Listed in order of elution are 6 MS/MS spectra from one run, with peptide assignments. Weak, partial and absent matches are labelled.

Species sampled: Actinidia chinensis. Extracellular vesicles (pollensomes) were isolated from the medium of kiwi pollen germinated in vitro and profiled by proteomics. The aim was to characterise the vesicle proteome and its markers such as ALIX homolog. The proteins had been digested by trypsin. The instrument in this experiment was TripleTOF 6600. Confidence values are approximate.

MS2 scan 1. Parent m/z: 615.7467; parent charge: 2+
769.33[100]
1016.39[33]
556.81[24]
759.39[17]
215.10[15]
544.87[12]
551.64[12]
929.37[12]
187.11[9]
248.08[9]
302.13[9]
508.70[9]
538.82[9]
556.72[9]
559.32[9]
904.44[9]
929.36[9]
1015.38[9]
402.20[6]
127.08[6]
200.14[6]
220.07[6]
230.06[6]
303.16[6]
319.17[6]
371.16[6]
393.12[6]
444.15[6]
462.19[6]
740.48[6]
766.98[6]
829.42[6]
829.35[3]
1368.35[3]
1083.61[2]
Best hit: DVSC[Carbamidomethyl]PYC[Carbamidomethyl]SSR (confidence 0.90)
Fragment assignments: [(769.33, "y6"), (929.36, "y7"), (1016.39, "y8"), (508.70, "y8^2+"), (215.10, "b2"), (302.13, "b3"), (444.15, "b4-H2O"), (187.11, "a2")]

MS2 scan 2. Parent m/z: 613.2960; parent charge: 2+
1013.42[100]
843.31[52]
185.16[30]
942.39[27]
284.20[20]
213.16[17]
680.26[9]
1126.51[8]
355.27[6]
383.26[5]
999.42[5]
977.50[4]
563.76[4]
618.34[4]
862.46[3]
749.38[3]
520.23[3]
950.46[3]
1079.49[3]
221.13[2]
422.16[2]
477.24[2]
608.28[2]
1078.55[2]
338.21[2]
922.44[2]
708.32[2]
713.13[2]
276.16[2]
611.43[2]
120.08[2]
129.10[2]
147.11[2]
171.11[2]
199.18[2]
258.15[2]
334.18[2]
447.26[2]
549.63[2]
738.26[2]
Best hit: VIAIYC[Carbamidomethyl]DEDK (confidence 0.75)
Fragment assignments: [(147.11, "y1"), (942.39, "y7"), (1013.42, "y8"), (1126.51, "y9"), (563.76, "y9^2+"), (213.16, "b2"), (284.20, "b3"), (1079.49, "b9"), (185.16, "a2")]

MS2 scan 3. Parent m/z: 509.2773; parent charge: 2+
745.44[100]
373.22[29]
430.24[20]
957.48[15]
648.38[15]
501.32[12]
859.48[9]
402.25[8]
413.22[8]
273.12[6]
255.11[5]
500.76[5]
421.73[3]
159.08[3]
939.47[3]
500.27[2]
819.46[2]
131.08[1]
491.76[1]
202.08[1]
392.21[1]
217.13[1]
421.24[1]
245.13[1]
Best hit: ASNPFVNLR (confidence 0.99)
Fragment assignments: [(402.25, "y3"), (501.32, "y4"), (648.38, "y5"), (745.44, "y6"), (373.22, "y6^2+"), (859.48, "y7"), (430.24, "y7^2+"), (159.08, "b2"), (273.12, "b3"), (421.73, "y7-NH3^2+"), (255.11, "b3-H2O"), (131.08, "a2"), (245.13, "a3"), (500.27, "p-H2O^2+"), (500.76, "p-NH3^2+"), (202.08, "internal SN")]

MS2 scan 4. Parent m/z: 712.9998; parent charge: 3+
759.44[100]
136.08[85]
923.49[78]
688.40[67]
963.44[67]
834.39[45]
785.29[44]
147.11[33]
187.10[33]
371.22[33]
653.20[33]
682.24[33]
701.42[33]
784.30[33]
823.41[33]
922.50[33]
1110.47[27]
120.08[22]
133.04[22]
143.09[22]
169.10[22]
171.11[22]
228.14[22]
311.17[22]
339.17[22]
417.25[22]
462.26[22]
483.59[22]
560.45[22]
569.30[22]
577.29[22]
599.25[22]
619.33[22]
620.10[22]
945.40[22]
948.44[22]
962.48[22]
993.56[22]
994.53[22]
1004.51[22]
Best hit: YC[Carbamidomethyl]DMTLLSC[Carbamidomethyl]AYAGTGNVLK (confidence 0.90)
Fragment assignments: [(147.11, "y1"), (688.40, "y7"), (759.44, "y8"), (922.50, "y9"), (993.56, "y10"), (577.29, "y11^2+"), (784.30, "b6"), (371.22, "y8-H2O^2+"), (653.20, "b5-H2O"), (136.08, "immonium Y")]

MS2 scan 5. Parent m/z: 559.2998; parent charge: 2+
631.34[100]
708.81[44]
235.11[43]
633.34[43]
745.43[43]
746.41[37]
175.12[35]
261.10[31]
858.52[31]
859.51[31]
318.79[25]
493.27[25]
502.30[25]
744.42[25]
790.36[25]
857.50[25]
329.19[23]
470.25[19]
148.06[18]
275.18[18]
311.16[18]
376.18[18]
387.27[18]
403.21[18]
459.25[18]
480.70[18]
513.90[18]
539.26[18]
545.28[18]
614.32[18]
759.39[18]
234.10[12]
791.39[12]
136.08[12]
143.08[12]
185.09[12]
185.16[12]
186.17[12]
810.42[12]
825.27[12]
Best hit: EMLIEDLVR (confidence 0.99)
Fragment assignments: [(175.12, "y1"), (387.27, "y3"), (502.30, "y4"), (631.34, "y5"), (744.42, "y6"), (857.50, "y7"), (614.32, "y5-NH3")]

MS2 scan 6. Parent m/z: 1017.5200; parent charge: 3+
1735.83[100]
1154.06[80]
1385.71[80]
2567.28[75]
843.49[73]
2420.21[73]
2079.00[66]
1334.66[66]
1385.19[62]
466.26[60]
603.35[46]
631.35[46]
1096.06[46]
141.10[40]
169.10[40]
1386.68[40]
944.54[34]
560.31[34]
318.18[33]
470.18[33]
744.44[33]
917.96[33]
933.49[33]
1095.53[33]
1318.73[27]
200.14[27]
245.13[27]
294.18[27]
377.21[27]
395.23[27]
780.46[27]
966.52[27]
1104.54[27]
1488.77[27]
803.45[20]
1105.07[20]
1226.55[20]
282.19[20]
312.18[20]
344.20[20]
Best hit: APITTFIVEPFVPHDQEYYLSIVSER (confidence 0.99)
Fragment assignments: [(603.35, "y5"), (803.45, "y7"), (966.52, "y8"), (1386.68, "y11"), (1735.83, "y14"), (917.96, "y15^2+"), (2079.00, "y17"), (1104.54, "y18^2+"), (1154.06, "y19^2+"), (2420.21, "y20"), (2567.28, "y21"), (1334.66, "y22^2+"), (1385.19, "y23^2+"), (169.10, "b2"), (631.35, "b6"), (744.44, "b7"), (843.49, "b8"), (1095.53, "y18-H2O^2+"), (466.26, "b5-H2O"), (245.13, "internal PF"), (344.20, "internal PFV"), (560.31, "internal PITTF")]